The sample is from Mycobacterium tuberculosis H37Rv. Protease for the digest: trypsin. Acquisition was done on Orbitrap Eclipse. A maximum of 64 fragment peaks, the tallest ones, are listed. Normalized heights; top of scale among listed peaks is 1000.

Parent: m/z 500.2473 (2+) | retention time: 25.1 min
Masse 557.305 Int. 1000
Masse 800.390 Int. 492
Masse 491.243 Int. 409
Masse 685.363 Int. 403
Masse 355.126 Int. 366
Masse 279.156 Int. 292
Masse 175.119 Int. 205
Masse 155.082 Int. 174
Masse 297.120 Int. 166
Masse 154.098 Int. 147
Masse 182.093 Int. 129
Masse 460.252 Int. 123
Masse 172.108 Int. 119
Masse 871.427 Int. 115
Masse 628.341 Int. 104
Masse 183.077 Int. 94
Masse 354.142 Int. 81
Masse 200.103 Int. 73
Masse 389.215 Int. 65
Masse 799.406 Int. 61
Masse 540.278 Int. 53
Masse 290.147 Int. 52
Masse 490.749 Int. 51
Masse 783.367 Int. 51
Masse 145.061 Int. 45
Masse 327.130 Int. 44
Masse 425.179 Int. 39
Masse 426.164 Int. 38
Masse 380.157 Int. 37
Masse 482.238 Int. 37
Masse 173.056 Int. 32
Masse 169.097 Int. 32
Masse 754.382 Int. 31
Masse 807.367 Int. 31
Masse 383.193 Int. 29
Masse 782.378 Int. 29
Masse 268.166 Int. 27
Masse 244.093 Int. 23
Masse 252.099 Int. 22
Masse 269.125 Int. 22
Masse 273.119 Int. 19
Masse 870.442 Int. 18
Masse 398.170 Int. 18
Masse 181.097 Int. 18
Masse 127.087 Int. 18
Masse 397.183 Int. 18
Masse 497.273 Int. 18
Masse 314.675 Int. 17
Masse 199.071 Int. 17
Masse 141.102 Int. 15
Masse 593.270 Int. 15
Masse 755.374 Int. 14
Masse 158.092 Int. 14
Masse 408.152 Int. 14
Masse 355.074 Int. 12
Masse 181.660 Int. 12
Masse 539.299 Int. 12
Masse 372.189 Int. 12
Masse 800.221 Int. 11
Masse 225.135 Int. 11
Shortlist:
#1 QAN(deam)GAPAVDR [99%]
Formula: C40H66N14O16 | Theoretical neutral mass: 998.4781 Da | Precursor error: +1.9 ppm | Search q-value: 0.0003 | Taxon: Mycobacterium tuberculosis | Order taken from the database: none
Peak annotations:
int(AP-CO): 141.102
int(N(deam)G-CO): 145.061
y(1)-NH3: 158.092
int(AP): 169.097
a(2): 172.108
int(N(deam)G): 173.056
y(1): 175.119
b(2)-H2O: 182.093
b(2)-NH3: 183.077
b(2): 200.103
int(AN(deam)G): 244.093
int(PAV): 268.166
y(2)-NH3: 273.119
y(5)²⁺: 279.156
y(2): 290.147
b(3)-H2O: 297.120
y(6)²⁺: 314.675
b(4)-H2O: 354.142
b(4)-NH3: 355.126
y(3)-NH3: 372.189
int(PAVD): 383.193
y(3): 389.215
b(5)-H2O: 425.179
b(5)-NH3: 426.164
y(4): 460.252
precursor-H2O²⁺: 491.243
y(5)-H2O: 539.299
y(5)-NH3: 540.278
y(5): 557.305
b(7)-H2O: 593.270
y(6): 628.341
y(7): 685.363
y(8)-H2O: 782.378
y(8)-NH3: 783.367
y(8): 800.390
b(9)-H2O: 807.367
y(9): 871.427